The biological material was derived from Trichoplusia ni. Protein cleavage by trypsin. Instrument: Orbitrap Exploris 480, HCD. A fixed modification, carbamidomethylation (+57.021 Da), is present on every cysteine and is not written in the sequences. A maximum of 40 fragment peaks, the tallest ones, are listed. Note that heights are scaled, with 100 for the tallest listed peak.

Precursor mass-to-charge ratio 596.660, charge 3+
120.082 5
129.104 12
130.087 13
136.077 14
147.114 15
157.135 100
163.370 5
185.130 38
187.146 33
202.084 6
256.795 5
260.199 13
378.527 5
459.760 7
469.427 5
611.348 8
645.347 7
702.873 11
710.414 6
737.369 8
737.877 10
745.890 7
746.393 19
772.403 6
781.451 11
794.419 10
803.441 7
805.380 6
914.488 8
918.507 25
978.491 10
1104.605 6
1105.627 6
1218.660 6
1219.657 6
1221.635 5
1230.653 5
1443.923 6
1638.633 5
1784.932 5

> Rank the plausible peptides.
AILSNANSVHAVSTYLK
ID confidence: 99%
Other candidates: none found

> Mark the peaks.
129.104 is y1-H2O; 130.087 is y1-NH3; 136.077 is imm. Y; 147.114 is y1; 157.135 is a2; 185.130 is b2; 202.084 is int. SN; 260.199 is y2; 459.760 is y8^2+; 611.348 is y5; 645.347 is y12^2+; 710.414 is y6; 737.369 is y14-NH3^2+; 737.877 is y14-NH3^2+ isotope; 745.890 is y14^2+; 781.451 is y7; 918.507 is y8; 1104.605 is y10; 1218.660 is y11; 1219.657 is y11 isotope

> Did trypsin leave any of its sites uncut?
Missed sites: 0.

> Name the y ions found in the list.
y1, y2, y5, y6, y7, y8, y10, y11, y12 and y14.

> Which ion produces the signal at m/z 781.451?
m/z 781.451: y7, the last 7 residues (AVSTYLK), charge 1+.